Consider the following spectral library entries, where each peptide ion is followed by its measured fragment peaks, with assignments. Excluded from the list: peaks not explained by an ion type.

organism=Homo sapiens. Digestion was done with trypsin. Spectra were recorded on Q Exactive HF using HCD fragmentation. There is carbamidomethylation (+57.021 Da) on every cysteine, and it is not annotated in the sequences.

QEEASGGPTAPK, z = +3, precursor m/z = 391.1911
84.0453 24 E-H2O immonium / 84.0816 18 K-NH3 immonium / 101.0717 10 a1 / 102.0557 16 E immonium / 127.0869 10 int GP-CO /
129.1028 26 y1-H2O / 130.0870 9 y1-NH3 / 145.0618 6 int SG / 147.1135 20 y1 / 155.0821 13 int GP /
212.1034 9 int GGP / 226.1556 19 y2-H2O / 240.0985 13 b2-H2O / 241.0821 24 b2-NH3 / 244.1664 100 y2 /
252.1355 11 int PTA-H2O / 257.1559 40 y5++ / 258.1091 11 b2 / 270.1458 6 int PTA / 315.2040 23 y3 /
369.1418 14 b3-H2O / 370.1252 16 b3-NH3 / 387.1516 17 b3 / 416.2513 28 y4 / 440.1797 13 b4-H2O /
495.2977 6 y5-H2O / 513.3037 20 y5 / 527.2125 11 b5-H2O / 627.3480 11 y7
How sure: very high